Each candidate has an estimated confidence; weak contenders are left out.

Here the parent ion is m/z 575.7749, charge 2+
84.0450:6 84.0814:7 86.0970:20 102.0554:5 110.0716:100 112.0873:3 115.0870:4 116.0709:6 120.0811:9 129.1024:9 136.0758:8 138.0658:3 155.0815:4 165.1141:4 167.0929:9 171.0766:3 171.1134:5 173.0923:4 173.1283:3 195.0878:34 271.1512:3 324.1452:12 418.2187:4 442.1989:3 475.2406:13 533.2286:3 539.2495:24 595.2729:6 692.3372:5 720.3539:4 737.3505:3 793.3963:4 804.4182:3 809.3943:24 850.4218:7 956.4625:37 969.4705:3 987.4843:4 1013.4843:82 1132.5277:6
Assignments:
* 110.07 = immonium H
* 1013.48 = y_9
* 956.46 = y_8
* 195.09 = b_2
* 539.25 = y_4
* 809.39 = y_7
* 324.15 = b_3-H2O
* 167.09 = a_2
* 120.08 = immonium F
* 136.08 = immonium Y
* 595.27 = b_6-NH3
* 418.22 = int FGGR
* 442.20 = y_3
* 112.09 = immonium R-NH3
* 271.15 = int GGR
* 969.47 = b_9
Peptide call: HGFGGRPPYY (99%)
Intensity explained: 73%; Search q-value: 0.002; From protein: Enamelin (ENAM, Q9NRM1); Position in protein: 206-215; Organism: Homo sapiens; Residues whose order the peaks leave open: G4-R6, P8-Y9

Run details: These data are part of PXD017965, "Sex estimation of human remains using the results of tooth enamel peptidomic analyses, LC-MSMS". organism=Homo sapiens. Sample details: material: tooth enamel (archaeological remains). Prep note: protease digestion skipped. Measured on Q Exactive.